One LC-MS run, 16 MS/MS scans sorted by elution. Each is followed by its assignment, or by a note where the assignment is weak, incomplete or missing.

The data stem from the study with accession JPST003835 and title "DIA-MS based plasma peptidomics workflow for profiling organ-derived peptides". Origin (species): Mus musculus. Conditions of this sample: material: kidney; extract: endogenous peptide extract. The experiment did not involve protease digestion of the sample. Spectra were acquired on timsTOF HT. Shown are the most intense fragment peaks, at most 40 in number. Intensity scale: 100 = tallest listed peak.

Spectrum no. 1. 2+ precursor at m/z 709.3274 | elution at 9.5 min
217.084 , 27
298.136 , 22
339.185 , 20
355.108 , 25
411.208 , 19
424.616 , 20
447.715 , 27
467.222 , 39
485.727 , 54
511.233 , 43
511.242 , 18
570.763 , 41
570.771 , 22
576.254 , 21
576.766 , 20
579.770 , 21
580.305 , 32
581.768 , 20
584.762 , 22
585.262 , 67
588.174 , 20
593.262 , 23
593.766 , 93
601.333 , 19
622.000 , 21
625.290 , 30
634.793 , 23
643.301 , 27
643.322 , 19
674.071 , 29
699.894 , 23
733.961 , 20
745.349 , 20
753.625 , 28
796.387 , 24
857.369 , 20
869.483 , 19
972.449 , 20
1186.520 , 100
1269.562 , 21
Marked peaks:
b4	467.222
b9++	485.727
b5	580.305
b11-H2O++	584.762
b11++	593.766
b12++	643.301
b7	796.387
b11	1186.520
Rank 1: ISHELESSSSEVN
How sure: 0.90
Calculated monoisotopic mass: 1416.6369 Da | Protein match: Osteopontin (Spp1, P10923) | Protein's organism: Mus musculus

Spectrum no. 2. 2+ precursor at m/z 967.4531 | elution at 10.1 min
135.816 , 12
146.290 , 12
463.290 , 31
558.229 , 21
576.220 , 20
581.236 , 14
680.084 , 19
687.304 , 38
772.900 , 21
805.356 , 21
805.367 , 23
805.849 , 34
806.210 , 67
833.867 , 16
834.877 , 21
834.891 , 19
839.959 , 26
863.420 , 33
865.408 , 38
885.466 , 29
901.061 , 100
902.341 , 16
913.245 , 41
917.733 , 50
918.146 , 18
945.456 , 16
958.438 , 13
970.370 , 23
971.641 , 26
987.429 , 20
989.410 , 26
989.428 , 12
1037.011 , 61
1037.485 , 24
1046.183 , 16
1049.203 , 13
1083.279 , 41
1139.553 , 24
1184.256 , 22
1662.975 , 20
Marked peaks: -
Rank 1: none found

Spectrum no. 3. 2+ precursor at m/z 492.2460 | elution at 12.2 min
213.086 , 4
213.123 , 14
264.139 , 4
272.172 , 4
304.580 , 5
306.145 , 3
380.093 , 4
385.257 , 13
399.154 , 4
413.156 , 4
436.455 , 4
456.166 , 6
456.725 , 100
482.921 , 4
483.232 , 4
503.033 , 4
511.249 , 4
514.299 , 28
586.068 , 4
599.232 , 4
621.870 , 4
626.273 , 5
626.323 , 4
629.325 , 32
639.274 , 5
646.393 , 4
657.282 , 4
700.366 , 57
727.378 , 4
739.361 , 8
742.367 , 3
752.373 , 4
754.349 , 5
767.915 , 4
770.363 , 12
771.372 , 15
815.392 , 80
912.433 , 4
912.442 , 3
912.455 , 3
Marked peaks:
int(PD)	213.086
y2	272.172
y3	385.257
int(PDAD)	399.154
y8++	456.725
y4	514.299
b6	599.232
y5	629.325
y6	700.366
y7	815.392
y8	912.442
Rank 1: APDADELPR
How sure: 0.99
Calculated monoisotopic mass: 982.4720 Da | Protein match: Aconitate hydratase, mitochondrial (Aco2, Q99KI0) | Protein's organism: Mus musculus

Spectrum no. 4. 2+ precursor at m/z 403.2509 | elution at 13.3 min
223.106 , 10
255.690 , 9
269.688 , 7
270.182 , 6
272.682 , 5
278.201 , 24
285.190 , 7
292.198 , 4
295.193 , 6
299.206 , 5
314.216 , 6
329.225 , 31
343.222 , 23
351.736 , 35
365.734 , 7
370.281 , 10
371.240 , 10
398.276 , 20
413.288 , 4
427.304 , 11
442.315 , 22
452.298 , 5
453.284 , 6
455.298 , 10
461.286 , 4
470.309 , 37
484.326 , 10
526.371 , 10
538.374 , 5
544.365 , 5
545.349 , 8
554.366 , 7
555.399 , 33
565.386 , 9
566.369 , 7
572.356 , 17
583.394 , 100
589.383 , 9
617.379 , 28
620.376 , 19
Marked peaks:
y2	223.106
int(GVL)	270.182
int(KGV)	285.190
b6++	292.198
b3	314.216
b7++	365.734
b4	371.240
int(KGVL)	398.276
int(KKGV)	413.288
a5	442.315
b5-H2O	452.298
b5-NH3	453.284
b5	470.309
a6	555.399
b6-H2O	565.386
b6-NH3	566.369
b6	583.394
y6	620.376
Rank 1: GKKGVLFG
How sure: 0.95
Calculated monoisotopic mass: 804.4858 Da | Protein match: Peroxiredoxin-5, mitochondrial (Prdx5, P99029) | Protein's organism: Mus musculus

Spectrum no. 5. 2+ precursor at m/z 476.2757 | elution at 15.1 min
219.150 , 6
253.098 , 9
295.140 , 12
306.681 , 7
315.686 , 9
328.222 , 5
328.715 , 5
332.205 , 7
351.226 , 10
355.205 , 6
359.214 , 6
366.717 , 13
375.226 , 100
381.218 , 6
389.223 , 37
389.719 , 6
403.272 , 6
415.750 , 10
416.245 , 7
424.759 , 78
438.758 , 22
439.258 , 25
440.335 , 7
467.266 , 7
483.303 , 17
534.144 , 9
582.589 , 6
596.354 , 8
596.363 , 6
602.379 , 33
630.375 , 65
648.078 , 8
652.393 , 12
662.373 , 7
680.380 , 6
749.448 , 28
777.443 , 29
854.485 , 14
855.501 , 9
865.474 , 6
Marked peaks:
b5-H2O++	306.681
b5++	315.686
b3	355.205
b6++	389.223
b7++	438.758
precursor-H2O++	467.266
b4	483.303
a5	602.379
b5	630.375
a6	749.448
b6	777.443
y7	854.485
Rank 1: PTRKFFVG
How sure: 0.95
Calculated monoisotopic mass: 950.5338 Da | Protein match: Triosephosphate isomerase (Tpi1, P17751) | Protein's organism: Mus musculus

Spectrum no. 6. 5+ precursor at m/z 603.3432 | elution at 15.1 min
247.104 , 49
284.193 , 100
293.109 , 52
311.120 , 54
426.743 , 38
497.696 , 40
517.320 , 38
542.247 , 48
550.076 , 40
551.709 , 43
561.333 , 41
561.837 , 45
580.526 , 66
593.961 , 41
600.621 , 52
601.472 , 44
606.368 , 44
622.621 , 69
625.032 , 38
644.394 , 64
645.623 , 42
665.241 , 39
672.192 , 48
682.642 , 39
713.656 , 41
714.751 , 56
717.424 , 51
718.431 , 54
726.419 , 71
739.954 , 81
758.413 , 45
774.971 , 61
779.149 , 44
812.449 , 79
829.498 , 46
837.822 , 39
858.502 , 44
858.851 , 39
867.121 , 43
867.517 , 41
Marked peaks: -
Rank 1: unidentified

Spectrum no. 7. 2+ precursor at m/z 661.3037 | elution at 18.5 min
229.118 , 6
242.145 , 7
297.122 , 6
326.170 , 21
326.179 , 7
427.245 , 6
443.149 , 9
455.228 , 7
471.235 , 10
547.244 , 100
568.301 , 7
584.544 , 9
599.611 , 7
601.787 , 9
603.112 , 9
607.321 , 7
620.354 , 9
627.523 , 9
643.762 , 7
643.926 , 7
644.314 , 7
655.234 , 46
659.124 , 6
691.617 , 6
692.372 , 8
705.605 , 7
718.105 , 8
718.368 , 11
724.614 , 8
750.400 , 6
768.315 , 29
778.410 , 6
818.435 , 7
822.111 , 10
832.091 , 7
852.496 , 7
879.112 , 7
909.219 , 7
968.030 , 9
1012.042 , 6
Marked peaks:
b2	229.118
b3	326.170
y4	443.149
y10++	547.244
y6	655.234
y7	768.315
Rank 1: VEPEVLPDGDHD
How sure: 0.90
Calculated monoisotopic mass: 1320.5834 Da | Protein match: Fructose-bisphosphate aldolase B (Aldob, Q91Y97) | Protein's organism: Mus musculus

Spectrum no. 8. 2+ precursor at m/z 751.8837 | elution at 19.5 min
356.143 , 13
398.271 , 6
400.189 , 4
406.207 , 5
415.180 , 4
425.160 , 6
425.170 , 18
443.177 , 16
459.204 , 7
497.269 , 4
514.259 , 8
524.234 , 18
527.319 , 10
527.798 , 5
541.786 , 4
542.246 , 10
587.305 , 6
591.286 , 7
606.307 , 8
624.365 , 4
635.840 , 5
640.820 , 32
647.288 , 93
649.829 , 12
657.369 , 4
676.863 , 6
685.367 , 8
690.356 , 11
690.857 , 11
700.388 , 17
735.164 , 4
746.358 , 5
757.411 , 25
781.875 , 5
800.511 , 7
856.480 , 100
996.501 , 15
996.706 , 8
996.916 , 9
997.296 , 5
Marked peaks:
int(PEE)	356.143
int(PEES)	443.177
b10++	541.786
int(PEESV)	542.246
b5	587.305
b11++	606.307
b12-H2O++	640.820
y6	647.288
b12++	649.829
b13-H2O++	690.356
b13-H2O++ 13C	690.857
b6	700.388
y7	746.358
b7	757.411
b8	856.480
Rank 1: VTEEKLGVPEESVS
How sure: 0.99
Calculated monoisotopic mass: 1501.7512 Da | Protein match: Transmembrane protein 119 (Tmem119, Q8R138) | Protein's organism: Mus musculus

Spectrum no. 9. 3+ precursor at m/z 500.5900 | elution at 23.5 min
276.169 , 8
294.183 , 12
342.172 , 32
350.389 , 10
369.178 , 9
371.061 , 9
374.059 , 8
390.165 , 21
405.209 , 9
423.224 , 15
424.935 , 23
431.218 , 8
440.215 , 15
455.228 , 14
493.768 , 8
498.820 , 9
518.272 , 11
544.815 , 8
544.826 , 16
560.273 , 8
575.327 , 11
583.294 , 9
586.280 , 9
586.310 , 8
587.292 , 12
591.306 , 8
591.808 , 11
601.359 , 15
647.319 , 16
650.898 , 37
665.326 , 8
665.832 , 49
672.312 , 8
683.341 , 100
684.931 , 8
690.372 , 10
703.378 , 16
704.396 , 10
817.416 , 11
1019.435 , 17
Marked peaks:
y2-H2O	276.169
y2	294.183
y5++	342.172
int(PYE)	390.165
y3-H2O	405.209
y3	423.224
b5	575.327
y4	586.280
y10++	665.326
y5	683.341
b6	703.378
b7	817.416
Rank 1: GLFKEQNPYEKF
How sure: 0.99
Calculated monoisotopic mass: 1498.7456 Da | Protein match: Pituitary tumor-transforming gene 1 protein-interacting protein (Pttg1ip, Q8R143) | Protein's organism: Mus musculus

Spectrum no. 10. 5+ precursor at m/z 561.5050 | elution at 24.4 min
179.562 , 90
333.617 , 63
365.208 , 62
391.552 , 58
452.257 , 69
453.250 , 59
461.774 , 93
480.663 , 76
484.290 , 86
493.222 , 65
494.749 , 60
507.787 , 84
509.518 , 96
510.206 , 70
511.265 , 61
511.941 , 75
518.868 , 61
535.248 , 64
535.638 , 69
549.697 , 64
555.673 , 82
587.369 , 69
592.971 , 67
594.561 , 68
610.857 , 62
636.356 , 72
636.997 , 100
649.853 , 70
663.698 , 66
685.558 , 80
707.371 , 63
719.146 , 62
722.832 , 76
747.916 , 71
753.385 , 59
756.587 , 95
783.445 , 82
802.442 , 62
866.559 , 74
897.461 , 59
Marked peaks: -
Rank 1: unassigned

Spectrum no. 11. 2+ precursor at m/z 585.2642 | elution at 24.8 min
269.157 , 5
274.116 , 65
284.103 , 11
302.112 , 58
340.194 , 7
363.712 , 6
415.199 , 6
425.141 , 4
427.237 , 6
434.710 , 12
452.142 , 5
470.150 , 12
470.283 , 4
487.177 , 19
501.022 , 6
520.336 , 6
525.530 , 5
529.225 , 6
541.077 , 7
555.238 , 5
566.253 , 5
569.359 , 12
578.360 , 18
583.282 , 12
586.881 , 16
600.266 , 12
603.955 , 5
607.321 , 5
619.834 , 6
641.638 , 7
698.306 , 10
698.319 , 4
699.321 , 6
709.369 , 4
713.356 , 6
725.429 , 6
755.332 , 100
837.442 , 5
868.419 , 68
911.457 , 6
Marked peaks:
y2	269.157
a2	274.116
b2-H2O	284.103
b2	302.112
y3	340.194
b3	415.199
y8++	434.710
y5-NH3	566.253
y5	583.282
y6	698.306
y7	755.332
y8	868.419
Rank 1: DWLGDQDAIH
How sure: 0.98
Calculated monoisotopic mass: 1168.5149 Da | Protein match: Succinate dehydrogenase [ubiquinone] flavoprotein subunit, mitochondrial (Sdha, Q8K2B3) | Protein's organism: Mus musculus

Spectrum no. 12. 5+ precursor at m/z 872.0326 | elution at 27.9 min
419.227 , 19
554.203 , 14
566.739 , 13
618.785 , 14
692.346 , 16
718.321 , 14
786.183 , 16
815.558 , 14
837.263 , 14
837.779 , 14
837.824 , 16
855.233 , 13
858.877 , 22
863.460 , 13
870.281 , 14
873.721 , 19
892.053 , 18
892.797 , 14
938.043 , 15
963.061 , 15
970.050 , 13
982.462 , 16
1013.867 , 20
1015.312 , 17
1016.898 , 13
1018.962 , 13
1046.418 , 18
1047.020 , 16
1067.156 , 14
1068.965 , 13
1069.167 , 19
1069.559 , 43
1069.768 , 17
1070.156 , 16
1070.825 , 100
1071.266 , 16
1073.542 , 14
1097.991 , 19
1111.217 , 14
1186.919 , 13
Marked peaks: -
Rank 1: unassigned

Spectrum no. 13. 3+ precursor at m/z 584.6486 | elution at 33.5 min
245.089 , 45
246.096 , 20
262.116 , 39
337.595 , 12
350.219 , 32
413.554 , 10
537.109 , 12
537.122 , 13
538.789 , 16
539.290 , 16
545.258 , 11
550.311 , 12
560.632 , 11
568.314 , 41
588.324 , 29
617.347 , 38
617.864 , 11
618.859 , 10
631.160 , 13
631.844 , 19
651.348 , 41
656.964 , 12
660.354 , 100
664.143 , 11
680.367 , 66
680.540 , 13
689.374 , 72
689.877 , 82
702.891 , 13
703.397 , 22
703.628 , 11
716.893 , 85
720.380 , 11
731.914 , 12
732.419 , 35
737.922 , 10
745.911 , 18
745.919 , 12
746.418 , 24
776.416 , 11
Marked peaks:
b11++	631.844
b6	689.374
y13++	702.891
y13++ 13C	703.397
y14++	776.416
Rank 1: LSFLNNFQVAKEALSA
How sure: 0.50

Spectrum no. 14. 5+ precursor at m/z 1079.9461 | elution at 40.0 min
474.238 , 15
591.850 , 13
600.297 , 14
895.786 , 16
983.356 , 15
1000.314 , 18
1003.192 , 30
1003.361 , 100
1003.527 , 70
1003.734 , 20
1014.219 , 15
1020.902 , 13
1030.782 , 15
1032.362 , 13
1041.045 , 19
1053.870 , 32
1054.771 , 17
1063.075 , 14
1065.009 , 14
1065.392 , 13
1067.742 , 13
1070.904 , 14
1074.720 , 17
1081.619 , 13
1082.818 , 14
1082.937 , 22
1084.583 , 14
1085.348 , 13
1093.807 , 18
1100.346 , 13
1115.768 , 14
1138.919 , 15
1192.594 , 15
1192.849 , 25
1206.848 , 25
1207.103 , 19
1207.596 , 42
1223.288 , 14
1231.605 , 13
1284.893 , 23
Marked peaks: -
Rank 1: unidentified

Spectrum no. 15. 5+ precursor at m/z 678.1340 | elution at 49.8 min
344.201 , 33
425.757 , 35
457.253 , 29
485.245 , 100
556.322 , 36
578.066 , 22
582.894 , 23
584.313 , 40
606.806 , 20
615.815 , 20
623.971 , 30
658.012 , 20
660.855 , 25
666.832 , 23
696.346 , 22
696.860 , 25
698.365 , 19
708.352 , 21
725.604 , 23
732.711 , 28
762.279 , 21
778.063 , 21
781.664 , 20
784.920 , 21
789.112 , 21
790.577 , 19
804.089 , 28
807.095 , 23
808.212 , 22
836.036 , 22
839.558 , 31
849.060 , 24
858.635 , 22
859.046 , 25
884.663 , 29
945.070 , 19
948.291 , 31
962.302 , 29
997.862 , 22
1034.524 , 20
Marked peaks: -
Rank 1: no reliable match

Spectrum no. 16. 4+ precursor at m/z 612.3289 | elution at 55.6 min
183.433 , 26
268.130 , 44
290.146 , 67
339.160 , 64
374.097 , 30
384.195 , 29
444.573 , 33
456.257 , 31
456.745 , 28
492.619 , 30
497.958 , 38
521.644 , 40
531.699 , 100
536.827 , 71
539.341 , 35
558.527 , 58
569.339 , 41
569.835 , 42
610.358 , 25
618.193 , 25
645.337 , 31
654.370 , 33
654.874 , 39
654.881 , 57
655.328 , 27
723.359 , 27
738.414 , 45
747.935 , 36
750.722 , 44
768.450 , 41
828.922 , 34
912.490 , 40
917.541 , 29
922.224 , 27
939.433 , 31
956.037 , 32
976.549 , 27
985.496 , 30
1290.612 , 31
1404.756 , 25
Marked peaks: -
Rank 1: no reliable match